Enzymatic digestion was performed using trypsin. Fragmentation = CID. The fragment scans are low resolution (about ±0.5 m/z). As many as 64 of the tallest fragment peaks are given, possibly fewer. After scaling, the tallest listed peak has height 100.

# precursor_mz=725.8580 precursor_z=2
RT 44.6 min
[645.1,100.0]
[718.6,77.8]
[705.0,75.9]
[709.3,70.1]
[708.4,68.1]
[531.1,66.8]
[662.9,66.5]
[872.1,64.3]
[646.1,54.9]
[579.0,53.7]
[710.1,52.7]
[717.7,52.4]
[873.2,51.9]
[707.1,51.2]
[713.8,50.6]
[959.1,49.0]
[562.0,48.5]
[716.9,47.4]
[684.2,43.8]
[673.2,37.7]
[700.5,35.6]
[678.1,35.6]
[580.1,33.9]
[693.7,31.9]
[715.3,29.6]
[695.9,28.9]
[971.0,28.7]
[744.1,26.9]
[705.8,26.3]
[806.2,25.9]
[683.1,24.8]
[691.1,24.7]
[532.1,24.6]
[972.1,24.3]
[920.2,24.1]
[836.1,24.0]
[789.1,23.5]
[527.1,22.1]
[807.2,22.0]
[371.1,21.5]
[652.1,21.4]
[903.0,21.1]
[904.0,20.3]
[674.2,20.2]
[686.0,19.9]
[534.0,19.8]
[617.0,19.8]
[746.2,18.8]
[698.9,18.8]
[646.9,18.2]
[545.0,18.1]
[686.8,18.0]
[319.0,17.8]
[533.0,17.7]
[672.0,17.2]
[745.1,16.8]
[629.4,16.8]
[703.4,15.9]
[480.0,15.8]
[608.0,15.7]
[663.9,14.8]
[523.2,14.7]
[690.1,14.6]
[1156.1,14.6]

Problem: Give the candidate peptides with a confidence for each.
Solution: FFGQVQVNPDGSR
Conf.: 0.99

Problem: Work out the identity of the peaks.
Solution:
y(6) 645.1
y(5) 531.1
y(8) 872.1
y(6) 13C 646.1
b(5) 579.0
b(6) 707.1
b(5)-17 562.0
precursor-18^2+ 716.9
y(9) 971.0
y(7) 744.1
b(7) 806.2
y(5) 13C 532.1
b(8) 920.2
b(7)-17 789.1
y(12)^2+ 652.1
y(3) 319.0
y(7) 13C 745.1
b(4) 480.0
b(6)-17 690.1
y(11) 1156.1